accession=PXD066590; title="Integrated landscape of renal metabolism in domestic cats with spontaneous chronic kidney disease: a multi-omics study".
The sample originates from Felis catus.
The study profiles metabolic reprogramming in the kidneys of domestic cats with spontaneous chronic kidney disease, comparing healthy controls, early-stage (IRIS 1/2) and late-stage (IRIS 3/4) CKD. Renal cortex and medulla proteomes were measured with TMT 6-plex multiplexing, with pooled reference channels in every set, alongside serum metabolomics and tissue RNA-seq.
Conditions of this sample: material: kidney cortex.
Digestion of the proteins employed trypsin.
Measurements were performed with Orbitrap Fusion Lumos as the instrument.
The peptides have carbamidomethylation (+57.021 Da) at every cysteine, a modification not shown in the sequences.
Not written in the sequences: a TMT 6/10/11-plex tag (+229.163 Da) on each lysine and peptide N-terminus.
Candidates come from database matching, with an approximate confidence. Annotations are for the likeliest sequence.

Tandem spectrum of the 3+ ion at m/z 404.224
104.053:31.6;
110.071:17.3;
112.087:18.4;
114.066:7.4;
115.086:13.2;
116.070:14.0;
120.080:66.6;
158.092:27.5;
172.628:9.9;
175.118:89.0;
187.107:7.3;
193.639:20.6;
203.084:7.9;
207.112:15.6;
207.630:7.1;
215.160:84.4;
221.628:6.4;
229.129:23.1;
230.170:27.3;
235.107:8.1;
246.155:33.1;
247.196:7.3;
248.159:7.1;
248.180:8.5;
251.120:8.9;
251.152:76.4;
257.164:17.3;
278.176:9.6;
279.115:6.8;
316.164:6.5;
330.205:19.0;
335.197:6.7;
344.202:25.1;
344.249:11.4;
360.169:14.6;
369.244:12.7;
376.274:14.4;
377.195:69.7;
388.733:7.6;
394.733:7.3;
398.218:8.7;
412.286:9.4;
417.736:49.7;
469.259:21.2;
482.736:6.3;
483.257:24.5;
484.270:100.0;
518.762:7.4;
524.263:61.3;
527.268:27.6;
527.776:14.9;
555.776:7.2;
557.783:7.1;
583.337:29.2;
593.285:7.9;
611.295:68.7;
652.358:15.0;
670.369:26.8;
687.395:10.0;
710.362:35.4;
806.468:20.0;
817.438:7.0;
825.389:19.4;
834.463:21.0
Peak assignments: 175.118 (y1), 246.155 (y2), 377.195 (y3), 524.263 (y4), 611.295 (y5), 710.362 (y6), 825.389 (y7), 193.639 (b1²⁺), 251.152 (b2²⁺), 687.395 (b4), 344.202 (b4²⁺), 834.463 (b5), 417.736 (b5²⁺), 483.257 (b6²⁺), 158.092 (y1-NH3), 229.129 (y2-NH3), 360.169 (y3-NH3), 593.285 (y5-H2O), 484.270 (b2-NH3), 583.337 (b3-NH3), 670.369 (b4-NH3), 335.197 (b4-H2O²⁺), 817.438 (b5-NH3), 806.468 (a5), 398.218 (precursor-H2O³⁺), 187.107 (internal VS), 203.084 (internal MA), 207.112 (internal SF-CO), 235.107 (internal SF), 251.120 (internal FM-CO), 279.115 (internal FM), 104.053 (imm(M)), 112.087 (imm(R-NH3)), 120.080 (imm(F)), 230.170 (cleaved tag)
Assignment: RDVSFMAR
Estimated probability: 99%
Modified residues: only the fixed ones
Monoisotopic mass: 1209.6491 Da
Matched intensity: 73%
Bonds covered: 7 of 7
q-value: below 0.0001
Source protein: Alpha-methylacyl-CoA racemase (SLC45A2, A0ABI7Y157)
Taxon: Felis catus
Order not shown by the fragments: none